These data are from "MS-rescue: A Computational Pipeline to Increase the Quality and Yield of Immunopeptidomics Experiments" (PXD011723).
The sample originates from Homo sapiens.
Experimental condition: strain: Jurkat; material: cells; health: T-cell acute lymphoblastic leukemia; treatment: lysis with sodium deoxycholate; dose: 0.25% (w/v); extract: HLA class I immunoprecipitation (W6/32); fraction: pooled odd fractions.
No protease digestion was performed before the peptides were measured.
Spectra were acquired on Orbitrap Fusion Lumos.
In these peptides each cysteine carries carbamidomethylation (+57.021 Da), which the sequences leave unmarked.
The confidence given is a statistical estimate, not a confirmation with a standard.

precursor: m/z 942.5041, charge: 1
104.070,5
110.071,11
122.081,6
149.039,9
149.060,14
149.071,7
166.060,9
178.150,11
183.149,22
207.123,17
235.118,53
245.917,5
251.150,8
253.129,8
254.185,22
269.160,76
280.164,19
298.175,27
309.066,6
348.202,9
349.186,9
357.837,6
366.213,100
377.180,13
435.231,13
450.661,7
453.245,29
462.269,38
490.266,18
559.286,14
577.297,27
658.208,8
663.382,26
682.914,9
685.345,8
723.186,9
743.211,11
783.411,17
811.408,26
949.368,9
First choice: [Gln->pyro-Glu]-QPAPISPHL 0.99
Formula: C44H67N11O12; Monoisotopic mass: 941.4971 Da; Mass error: -0.3 ppm; Share of listed intensity explained: 74%; Backbone bonds with an ion: 6 of 8; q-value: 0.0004; From protein: Calcium-binding and coiled-coil domain-containing protein 1 (CALCOCO1, Q9P1Z2)
Fragment annotation: 110.07 [H immonium] | 207.12 [internal PH-CO] | 235.12 [internal PH] | 251.15 [y2-H2O] | 269.16 [y2] | 280.16 [internal PIS-H2O] | 298.18 [internal PIS] | 348.20 [y3-H2O] | 349.19 [a4] | 366.21 [y3] | 377.18 [b4] | 435.23 [y4-H2O] | 453.25 [y4] | 462.27 [a5] | 490.27 [b5] | 559.29 [b6-H2O] | 577.30 [b6] | 663.38 [y6] | 783.41 [a8] | 811.41 [b8]